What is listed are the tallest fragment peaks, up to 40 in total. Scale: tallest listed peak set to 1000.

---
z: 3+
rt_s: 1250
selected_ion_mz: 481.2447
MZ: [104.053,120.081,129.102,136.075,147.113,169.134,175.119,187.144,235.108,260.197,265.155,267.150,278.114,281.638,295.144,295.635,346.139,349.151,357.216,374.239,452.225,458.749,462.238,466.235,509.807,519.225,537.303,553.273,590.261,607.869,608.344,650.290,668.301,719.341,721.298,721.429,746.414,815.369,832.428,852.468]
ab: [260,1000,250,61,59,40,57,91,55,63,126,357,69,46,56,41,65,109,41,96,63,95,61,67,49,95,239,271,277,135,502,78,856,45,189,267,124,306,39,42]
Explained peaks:
y5: 608.344
b5: 590.261
y6: 721.429
immonium M: 104.053
y1-H2O: 129.102
y4: 537.303
b6: 721.298
int AYN: 349.151
y3: 374.239
b4: 519.225
y2: 260.197
immonium Y: 136.075
int LAYN: 462.238
y1: 147.113
y7: 852.468
y3-NH3: 357.216
b5 2+: 295.635
First choice: M(ox)KQDAMLAYNLK - confident, 99%
Chemical formula: C62H104N16O19S2
Theoretical neutral mass: 1440.7105 Da
Mass error: +1.2 ppm
Cleavages seen: 8 of 11
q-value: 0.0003
Protein: Large ribosomal subunit protein uL11 (rpl11, P62445)
Residues: 109-120
Organism: Methanococcus maripaludis
Precursor neutral mass: 1440.712 Da
Order not shown by the fragments: M1-D4
Looks chimeric with: FFDTYNR (2+, m/z 481.72): y1 175.119, b2 295.144, y3 452.225, y4 553.273, y5 668.301, y6 815.369

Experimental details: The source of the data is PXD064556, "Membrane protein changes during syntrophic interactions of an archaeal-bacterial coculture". The study's record names Nitratidesulfovibrio vulgaris str. Hildenborough and Methanococcus maripaludis S2. Conditions of this sample: treatment: monoculture; material: whole cells; medium: CCMA medium, anaerobic, 37 °C; time: stationary phase. Digestion: trypsin. Recorded with HCD fragmentation (instrument: Orbitrap Exploris 480).